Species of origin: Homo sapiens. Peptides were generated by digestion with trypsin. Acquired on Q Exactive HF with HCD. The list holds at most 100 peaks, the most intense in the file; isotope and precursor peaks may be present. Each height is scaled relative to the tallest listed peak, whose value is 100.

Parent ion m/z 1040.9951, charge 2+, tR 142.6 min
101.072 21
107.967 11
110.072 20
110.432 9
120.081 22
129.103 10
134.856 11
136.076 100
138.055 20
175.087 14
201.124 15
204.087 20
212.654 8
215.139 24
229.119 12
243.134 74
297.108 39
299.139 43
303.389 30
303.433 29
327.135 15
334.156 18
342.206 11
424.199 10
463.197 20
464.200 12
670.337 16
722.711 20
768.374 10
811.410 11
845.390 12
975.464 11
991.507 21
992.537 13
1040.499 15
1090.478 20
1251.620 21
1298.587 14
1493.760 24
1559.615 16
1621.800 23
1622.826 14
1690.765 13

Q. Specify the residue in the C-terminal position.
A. Residue: aspartate (D).

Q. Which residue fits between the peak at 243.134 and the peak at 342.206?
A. The step is 99.072; valine (V) has residue mass 99.068 and matches it.

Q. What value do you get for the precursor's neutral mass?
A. It is 2079.976 Da, since (m/z − 1.00728) × 2 gives that value.

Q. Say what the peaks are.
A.
- y2 +YD, 297.108
- y8, 1090.478
- y10 +AH, 1298.587
- b2 +IE, 243.134
- b3 +V, 342.206
- b6 +EQA, 670.337
- b9 +LAH, 991.507
- b11 +PY, 1251.620
- b13 +LE, 1493.760
- b14 +Q, 1621.800
- b14^2, 811.410
- y16-H2O^2, 975.464
- a2, 215.139
- internal-EV-CO, 201.124
- internal-EV, 229.119
- internal-YY-CO, 299.139
- internal-YY, 327.135
- imm(Q), 101.072
- imm(H), 110.072
- imm(Y), 136.076

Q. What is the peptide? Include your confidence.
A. IEVEQALAHPYLEQYYD
Posterior probability: 99%

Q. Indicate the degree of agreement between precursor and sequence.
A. Computed m/z 1040.9967, giving -1.6 ppm error.

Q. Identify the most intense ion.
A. The signal at m/z 136.076 is annotated imm(Y): the immonium ion of tyrosine.